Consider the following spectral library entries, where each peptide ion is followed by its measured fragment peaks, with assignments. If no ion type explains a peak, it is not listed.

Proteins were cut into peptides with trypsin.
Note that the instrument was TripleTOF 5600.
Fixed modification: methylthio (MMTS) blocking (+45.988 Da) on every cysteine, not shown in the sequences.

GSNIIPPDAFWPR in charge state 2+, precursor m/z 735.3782
259.106 145 b3
344.195 160 a4
372.186 233 b4
676.361 174 y5
791.389 101 y6
888.447 86 y7
985.487 999 y8
1098.565 217 y9
Certainty: 99%